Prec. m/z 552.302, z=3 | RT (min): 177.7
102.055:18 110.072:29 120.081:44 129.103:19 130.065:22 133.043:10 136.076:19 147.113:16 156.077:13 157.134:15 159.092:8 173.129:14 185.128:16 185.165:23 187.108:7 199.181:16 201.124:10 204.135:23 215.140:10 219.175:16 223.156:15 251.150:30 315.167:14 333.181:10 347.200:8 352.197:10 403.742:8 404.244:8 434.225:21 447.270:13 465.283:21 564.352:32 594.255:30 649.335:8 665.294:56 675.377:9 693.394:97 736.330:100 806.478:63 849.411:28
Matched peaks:
y7 736.330
b6 693.394
b7 806.478
y6 665.294
b5 564.352
y5 594.255
b2 251.150
Imm-H 110.072
y8 849.411
y2 204.135
b4 465.283
y4 434.225
y1-H2O 129.103
Imm-E 102.055
int LA 185.128
y1 147.113
a2 223.156
int LA-CO 157.134
y3-H2O 315.167
b4-H2O 447.270
int IT 215.140
b3 352.197
y3 333.181
Imm-C(cam) 133.043
b6-H2O 675.377
b7++ 13C 404.244
b7++ 403.742
b6++ 347.200
y2-NH3 187.108
Proposed peptides: {"HITLVELLAAC(cam)TEGK": 0.99}
Elemental formula: C72H123N19O23S
Calculated monoisotopic mass: 1653.8760 Da
Explained intensity: 79%
Order not fixed by the main ion series: H1-I2

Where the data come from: Organism of origin: Homo sapiens. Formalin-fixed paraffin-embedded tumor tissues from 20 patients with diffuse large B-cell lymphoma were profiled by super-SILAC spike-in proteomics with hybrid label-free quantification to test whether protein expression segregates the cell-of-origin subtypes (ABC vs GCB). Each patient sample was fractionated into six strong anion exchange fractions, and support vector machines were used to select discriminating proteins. Sample details: material: formalin-fixed paraffin-embedded tumor tissue; clinical group: diffuse large B-cell lymphoma; mixed: patient tumor and super-SILAC cell line standard; extract: tryptic peptides, strong anion exchange fractionation. The experiment used HCD for fragmentation.